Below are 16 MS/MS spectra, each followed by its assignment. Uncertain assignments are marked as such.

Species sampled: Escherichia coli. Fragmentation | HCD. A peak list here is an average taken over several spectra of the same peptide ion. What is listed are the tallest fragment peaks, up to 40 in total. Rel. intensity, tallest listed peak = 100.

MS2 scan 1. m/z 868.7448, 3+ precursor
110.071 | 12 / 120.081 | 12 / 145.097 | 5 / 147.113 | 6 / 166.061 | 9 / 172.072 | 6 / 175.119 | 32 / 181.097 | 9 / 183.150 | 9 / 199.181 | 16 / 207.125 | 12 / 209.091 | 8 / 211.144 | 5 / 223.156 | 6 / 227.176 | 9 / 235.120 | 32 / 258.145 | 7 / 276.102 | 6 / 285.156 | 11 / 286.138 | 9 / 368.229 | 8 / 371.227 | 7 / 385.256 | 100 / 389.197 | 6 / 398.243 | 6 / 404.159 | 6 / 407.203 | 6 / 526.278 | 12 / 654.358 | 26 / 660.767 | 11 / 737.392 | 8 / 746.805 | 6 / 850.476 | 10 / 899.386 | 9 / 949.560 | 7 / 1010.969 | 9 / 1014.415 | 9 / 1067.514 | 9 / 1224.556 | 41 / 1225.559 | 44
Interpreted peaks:
y3 385.256
y1 175.119
y6 654.358
imm. H 110.071
imm. F 120.081
y8-CH4SO 850.476
internal ADV 286.138
y7-CH4SO 737.392
y3-NH3 368.229
y9-CH4SO 949.560
b4-H2O 389.197
b14^2 746.805
b4 407.203
a2 145.097
Ranked matches: {"ATPHINAEMGDFADVVLM(ox)PGDPLR, carrying a sodium ion in place of a proton (+21.982 Da) at an undetermined site": "50%", "ATPHINAEM(ox)GDFADVVLMPGDPLR plus a sodium ion in place of a proton (+21.982 Da), site not determined": "5%", "another sequence or form": "45%"}
The site of the modification is ambiguous.

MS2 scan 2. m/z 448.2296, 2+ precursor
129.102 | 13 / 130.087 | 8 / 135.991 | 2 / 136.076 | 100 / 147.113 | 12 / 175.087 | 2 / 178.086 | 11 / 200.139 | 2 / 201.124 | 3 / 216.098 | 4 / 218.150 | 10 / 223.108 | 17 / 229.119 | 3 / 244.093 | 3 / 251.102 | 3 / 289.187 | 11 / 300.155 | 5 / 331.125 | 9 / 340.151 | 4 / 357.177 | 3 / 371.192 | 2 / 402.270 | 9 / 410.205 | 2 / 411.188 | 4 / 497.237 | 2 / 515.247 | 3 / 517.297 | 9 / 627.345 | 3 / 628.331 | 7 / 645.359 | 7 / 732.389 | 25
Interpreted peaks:
imm. Y 136.076
y7 732.389
a2 223.108
y1-H2O 129.102
y1 147.113
y3 289.187
y2 218.150
internal SQD 331.125
y4 402.270
y5 517.297
y1-NH3 130.087
y6-NH3 628.331
y6 645.359
internal DLA 300.155
internal SQ 216.098
b2 251.102
internal QD 244.093
internal QDL 357.177
internal DL 229.119
y2-NH3 201.124
y6-H2O 627.345
y2-H2O 200.139
internal DLAA 371.192
Ranked matches: {"YSQDLAAK": "99%"}

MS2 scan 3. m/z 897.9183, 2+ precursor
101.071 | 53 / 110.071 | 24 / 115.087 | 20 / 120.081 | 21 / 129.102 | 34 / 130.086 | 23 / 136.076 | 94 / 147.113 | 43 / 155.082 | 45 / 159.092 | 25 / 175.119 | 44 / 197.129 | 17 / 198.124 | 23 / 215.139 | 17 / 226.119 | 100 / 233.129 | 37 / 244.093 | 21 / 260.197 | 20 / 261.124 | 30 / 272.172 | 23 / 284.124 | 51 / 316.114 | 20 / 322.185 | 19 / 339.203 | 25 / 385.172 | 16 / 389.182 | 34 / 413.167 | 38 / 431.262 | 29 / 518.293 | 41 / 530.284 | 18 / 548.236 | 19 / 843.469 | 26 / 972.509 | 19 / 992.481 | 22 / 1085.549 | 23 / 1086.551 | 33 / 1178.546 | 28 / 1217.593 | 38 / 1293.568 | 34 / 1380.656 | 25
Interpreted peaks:
imm. Y 136.076
imm. Q 101.071
y1 147.113
y5 518.293
a2 233.129
y13 1293.568
b3 389.182
y1-H2O 129.102
b2 261.124
y4 431.262
y12 1178.546
imm. W 159.092
internal PQL 339.203
y1-NH3 130.086
y10 992.481
internal GEG 244.093
y2 260.197
Ranked matches: {"YPQLN(deam)GEGSGSWSGNLK": "99%"}

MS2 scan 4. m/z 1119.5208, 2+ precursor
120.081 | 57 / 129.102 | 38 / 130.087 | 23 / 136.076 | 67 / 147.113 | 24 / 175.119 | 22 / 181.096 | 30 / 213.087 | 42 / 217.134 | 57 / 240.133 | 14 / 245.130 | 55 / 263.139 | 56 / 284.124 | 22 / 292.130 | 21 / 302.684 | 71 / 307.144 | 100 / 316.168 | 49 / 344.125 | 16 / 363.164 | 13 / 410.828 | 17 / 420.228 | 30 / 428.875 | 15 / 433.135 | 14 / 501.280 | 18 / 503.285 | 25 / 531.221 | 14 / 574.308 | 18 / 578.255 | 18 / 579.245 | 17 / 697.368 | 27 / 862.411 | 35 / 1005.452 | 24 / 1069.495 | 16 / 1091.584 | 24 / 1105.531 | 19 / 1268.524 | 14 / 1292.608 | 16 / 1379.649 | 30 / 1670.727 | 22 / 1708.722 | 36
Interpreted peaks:
imm. Y 136.076
y12 1379.649
y1 175.119
b2 292.130
y5 578.255
y11 1292.608
b3 363.164
Ranked matches: {"YQADGGPGISEIMEVLSNSDR": "90%"}

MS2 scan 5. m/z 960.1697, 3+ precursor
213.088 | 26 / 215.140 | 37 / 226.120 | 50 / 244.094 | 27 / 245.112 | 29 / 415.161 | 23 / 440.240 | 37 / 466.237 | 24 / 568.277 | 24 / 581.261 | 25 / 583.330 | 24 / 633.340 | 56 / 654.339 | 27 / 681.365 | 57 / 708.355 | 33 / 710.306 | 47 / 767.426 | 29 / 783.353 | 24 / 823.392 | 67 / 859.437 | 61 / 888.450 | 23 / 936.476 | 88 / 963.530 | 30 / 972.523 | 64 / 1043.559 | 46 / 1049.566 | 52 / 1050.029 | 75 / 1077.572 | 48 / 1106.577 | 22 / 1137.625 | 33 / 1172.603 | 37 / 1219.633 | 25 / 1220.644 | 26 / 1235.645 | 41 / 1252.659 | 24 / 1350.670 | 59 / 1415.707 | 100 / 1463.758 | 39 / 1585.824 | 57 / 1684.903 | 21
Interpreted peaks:
y8 936.476
y7 823.392
y11 1350.670
b5 681.365
y9 1049.566
internal PQ 226.120
b9 1077.572
y6 710.306
y10 1235.645
y12 1463.758
y21^2 1220.644
internal DP 213.088
y5 581.261
b4 568.277
y4 466.237
Ranked matches: {"YFKEIPALDPQLLDWLLLEDSMTK": "99%"}

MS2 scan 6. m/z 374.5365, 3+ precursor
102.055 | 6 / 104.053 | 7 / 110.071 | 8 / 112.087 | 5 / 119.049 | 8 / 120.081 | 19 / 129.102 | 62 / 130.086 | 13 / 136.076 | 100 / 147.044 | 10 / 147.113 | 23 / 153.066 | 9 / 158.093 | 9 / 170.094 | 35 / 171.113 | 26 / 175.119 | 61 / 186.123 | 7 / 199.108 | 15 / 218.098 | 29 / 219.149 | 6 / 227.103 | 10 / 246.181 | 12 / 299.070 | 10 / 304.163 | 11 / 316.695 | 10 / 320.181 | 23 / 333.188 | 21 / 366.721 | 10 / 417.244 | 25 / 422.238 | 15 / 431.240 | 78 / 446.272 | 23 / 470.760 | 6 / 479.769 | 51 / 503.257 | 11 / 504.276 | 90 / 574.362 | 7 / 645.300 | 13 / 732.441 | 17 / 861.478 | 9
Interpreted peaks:
imm. Y 136.076
y8^2 431.240
y1 175.119
y9^2 479.769
y9^3 320.181
y4 446.272
y3 333.188
y7 732.441
y8-H2O^2 422.238
internal PE-CO 199.108
y7^2 366.721
internal PE 227.103
y8 861.478
y1-NH3 158.093
y5 574.362
y9-H2O^2 470.760
imm. E 102.055
imm. R-NH3 112.087
Ranked matches: {"YPEGTKLTGR": "99%"}

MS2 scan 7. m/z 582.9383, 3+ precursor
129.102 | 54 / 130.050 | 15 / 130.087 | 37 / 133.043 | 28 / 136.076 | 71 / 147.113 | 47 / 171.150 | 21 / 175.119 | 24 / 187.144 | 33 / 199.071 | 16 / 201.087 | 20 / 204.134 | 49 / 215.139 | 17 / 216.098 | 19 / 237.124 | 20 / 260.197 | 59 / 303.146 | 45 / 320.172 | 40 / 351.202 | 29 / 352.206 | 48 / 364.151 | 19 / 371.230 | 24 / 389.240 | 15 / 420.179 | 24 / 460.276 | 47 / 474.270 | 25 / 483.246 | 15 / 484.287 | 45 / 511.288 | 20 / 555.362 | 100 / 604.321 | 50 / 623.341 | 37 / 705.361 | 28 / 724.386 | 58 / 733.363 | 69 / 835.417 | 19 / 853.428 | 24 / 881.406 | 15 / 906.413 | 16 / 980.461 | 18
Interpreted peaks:
imm. Y 136.076
y2 260.197
y6 724.386
y1-H2O 129.102
y4 460.276
y1 147.113
b2 320.172
y5 623.341
y1-NH3 130.087
imm. C(cam) 133.043
y7 853.428
y3-H2O 371.230
internal YAE 364.151
y7-H2O 835.417
y3 389.240
Ranked matches: {"YRLGN(deam)EC(cam)ETYAELK": "99%"}

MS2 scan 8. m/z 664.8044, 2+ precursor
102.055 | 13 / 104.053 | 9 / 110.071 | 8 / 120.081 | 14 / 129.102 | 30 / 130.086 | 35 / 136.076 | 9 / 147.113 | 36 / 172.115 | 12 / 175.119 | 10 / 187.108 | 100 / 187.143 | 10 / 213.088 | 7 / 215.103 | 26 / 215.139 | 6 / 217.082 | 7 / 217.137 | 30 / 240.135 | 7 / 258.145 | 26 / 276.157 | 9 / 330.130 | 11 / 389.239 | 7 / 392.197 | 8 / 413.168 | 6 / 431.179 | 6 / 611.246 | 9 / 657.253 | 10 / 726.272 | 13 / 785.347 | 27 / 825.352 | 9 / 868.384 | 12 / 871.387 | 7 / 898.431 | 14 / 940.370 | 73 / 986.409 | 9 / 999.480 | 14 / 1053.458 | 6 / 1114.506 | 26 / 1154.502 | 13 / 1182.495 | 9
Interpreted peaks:
a2 187.108
b9 940.370
y1 147.113
y1-NH3 130.086
y1-H2O 129.102
y7 785.347
y2-H2O 258.145
y10 1114.506
b2 215.103
y9 999.480
y8 898.431
a11 1154.502
imm. E 102.055
b3 330.130
internal TL-CO 187.143
y2 276.157
imm. M 104.053
b11 1182.495
internal DT 217.082
y3 389.239
b4 431.179
internal TL 215.139
b10 1053.458
b4-H2O 413.168
Ranked matches: {"DVDTLGMADIEK + a sodium ion in place of a proton (+21.982 Da) (site open)": "99%"}

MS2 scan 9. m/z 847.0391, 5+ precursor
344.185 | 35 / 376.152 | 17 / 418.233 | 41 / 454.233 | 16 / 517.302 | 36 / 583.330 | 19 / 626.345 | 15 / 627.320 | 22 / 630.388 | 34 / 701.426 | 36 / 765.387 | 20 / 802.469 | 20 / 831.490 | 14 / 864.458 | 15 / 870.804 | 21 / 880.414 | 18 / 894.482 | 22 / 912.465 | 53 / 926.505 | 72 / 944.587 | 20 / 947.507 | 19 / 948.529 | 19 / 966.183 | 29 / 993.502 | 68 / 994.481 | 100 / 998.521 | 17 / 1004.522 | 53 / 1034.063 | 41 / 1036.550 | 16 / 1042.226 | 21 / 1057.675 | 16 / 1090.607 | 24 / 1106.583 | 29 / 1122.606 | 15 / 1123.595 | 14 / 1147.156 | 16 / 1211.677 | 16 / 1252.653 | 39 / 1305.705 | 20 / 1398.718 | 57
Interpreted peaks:
b8 993.502
b9 1106.583
b6 765.387
y9 944.587
y17^2 948.529
y27^3 947.507
y10 1057.675
b7 864.458
y8 831.490
Ranked matches: {"YILPDYVEILDGGTAGMELLGDMAN(deam)RDHLIIADAIVSKK": "60%", "another sequence or form": "40%"}

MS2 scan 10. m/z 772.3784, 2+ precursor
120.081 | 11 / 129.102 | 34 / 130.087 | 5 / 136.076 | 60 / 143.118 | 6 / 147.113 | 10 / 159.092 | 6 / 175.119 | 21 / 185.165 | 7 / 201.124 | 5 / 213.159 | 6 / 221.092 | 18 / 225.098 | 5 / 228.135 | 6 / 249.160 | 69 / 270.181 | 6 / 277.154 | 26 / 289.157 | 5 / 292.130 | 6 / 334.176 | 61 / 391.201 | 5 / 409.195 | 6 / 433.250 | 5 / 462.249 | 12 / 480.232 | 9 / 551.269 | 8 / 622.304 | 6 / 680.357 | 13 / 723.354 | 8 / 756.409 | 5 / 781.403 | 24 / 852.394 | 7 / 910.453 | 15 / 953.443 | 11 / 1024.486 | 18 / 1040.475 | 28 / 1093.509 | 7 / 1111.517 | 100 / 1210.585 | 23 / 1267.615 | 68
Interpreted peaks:
y11 1111.517
b3 334.176
imm. Y 136.076
y1-H2O 129.102
y10 1040.475
y12 1210.585
b2 221.092
y9 953.443
y1 147.113
y4 480.232
y5 551.269
y7 723.354
y11-H2O 1093.509
internal IV-CO 185.165
y8 852.394
internal GIV 270.181
y3 409.195
y6 622.304
internal IV 213.159
y1-NH3 130.087
b4 433.250
Ranked matches: {"YGIVASTETAAAMMK": "99%"}

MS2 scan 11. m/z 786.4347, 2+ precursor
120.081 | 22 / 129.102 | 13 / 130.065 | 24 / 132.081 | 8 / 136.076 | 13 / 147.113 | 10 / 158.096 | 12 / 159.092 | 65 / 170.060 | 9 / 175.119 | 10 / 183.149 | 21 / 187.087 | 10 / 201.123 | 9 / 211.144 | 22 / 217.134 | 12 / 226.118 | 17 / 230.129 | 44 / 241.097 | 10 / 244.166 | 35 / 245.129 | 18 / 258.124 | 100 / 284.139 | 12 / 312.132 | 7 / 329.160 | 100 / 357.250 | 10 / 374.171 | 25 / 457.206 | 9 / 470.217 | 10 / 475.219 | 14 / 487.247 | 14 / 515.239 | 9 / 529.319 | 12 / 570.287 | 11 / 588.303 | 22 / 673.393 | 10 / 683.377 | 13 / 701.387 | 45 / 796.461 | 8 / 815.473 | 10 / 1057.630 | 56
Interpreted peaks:
b2 258.124
b3 329.160
imm. W 159.092
y9 1057.630
internal PFETLL 701.387
a2 230.129
y2 244.166
internal PFE 374.171
imm. F 120.081
internal LP 211.144
internal PFETL 588.303
internal LP-CO 183.149
internal PF 245.129
internal PFET 475.219
a4 487.247
y1-H2O 129.102
internal PF-CO 217.134
internal WP 284.139
y9^2 529.319
y1 147.113
y3 357.250
b4 515.239
Ranked matches: {"WAAWPFETLLLPK": "99%"}

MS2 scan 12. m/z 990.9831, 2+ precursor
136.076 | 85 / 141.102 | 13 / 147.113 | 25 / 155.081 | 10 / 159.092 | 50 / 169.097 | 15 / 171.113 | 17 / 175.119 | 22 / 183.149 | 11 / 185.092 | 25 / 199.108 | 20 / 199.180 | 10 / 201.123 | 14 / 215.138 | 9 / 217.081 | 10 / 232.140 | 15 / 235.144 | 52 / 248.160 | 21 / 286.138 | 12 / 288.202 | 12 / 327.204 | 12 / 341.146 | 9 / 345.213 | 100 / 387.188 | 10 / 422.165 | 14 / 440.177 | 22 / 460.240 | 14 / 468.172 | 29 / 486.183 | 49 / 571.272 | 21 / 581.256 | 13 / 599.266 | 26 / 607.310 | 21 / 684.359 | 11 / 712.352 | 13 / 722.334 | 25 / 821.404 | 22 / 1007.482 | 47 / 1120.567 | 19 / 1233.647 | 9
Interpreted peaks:
y3 345.213
imm. Y 136.076
a2 235.144
imm. W 159.092
internal PDTGD 486.183
y8 1007.482
internal PDTGDL 599.266
y1 147.113
y6 722.334
y7 821.404
y5 607.310
y2 248.160
internal PT 199.108
y9 1120.567
internal PT-CO 171.113
y4 460.240
internal GDL 286.138
y3-H2O 327.204
internal TGDL 387.188
internal DT 217.081
y10 1233.647
Ranked matches: {"YVPDTGDLIWVDFDPTK": "99%"}

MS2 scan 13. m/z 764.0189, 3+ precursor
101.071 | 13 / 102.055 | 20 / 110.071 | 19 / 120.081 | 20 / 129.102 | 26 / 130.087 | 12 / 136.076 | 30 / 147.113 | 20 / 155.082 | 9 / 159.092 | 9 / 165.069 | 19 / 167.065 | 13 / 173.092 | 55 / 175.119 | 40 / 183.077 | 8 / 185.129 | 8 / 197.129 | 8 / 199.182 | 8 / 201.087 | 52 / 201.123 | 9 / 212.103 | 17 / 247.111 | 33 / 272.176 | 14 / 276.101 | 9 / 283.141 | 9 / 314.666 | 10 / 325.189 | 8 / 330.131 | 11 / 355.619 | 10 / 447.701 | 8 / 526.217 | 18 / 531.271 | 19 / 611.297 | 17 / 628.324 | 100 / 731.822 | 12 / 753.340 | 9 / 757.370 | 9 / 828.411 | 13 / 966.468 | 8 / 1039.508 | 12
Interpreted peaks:
y5 628.324
a2 173.092
b2 201.087
y1 175.119
imm. E 102.055
y4 531.271
internal PN 212.103
y5-NH3 611.297
y7 828.411
y9 1039.508
b3 330.131
y5^2 314.666
internal PNA 283.141
internal IS 201.123
y6 757.370
y13^2 753.340
internal PV 197.129
b2-H2O 183.077
Ranked matches: {"AEEAGVDLVEISPNAEPPVC(cam)R with a potassium ion in place of a proton (+37.956 Da); the site is not settled": "90%"}

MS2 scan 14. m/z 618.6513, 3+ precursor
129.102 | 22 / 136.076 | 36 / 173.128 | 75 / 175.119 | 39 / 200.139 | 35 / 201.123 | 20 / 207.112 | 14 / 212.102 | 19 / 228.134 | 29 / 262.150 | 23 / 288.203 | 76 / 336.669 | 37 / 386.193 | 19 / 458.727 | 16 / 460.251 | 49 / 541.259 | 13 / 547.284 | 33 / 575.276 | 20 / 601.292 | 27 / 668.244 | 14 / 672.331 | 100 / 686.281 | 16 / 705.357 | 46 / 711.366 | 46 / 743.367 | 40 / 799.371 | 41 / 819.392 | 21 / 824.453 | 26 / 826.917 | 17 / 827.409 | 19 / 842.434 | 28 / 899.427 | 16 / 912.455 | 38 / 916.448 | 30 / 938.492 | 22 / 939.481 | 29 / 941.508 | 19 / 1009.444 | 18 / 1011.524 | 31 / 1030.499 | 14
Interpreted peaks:
y6 672.331
y4 460.251
y7 743.367
y1 175.119
y6^2 336.669
imm. Y 136.076
b10-H2O^2 547.284
y8 842.434
y5 575.276
y9 941.508
a2 207.112
Ranked matches: {"YAAEHN(deam)IIVVAPDTSPR": "90%"}

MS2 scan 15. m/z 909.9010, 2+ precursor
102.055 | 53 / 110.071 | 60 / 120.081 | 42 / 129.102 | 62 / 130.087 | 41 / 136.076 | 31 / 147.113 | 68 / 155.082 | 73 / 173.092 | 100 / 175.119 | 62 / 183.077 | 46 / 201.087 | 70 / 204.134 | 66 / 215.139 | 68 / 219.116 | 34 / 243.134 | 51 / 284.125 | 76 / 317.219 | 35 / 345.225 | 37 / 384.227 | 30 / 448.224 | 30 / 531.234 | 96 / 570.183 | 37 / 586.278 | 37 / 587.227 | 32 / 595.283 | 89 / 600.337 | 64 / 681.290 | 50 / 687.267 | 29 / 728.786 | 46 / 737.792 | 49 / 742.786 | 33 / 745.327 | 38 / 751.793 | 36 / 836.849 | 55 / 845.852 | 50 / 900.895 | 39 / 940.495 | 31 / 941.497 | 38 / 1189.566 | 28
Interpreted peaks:
a2 173.092
internal PGE 284.125
b2 201.087
y1 147.113
y2 204.134
y6 600.337
y1-H2O 129.102
a1 102.055
b2-H2O 183.077
imm. F 120.081
y1-NH3 130.087
precursor-H2O^2 900.895
y3 317.219
imm. Y 136.076
Ranked matches: {"EAEGQDFQLYPGELGK + a potassium ion in place of a proton (+37.956 Da) (site open)": "90%"}

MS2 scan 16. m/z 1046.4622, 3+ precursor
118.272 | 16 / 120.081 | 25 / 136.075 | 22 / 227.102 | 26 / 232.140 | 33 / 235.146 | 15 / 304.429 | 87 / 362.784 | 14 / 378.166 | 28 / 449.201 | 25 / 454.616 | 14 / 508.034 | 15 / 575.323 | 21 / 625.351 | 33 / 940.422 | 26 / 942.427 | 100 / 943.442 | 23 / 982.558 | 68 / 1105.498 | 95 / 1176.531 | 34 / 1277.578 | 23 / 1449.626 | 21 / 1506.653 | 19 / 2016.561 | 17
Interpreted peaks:
y8 942.427
y9 1105.498
y10 1176.531
y2 232.140
y5 625.351
b3 378.166
y17^2 940.422
internal PE 227.102
b4 449.201
imm. F 120.081
y8 13C 943.442
y11 1277.578
imm. Y 136.075
y13 1449.626
y14 1506.653
a2 235.146
Ranked matches: {"VYDALGYTDM(ox)LPEFGGDTAYSDDFFVGR": "90%"}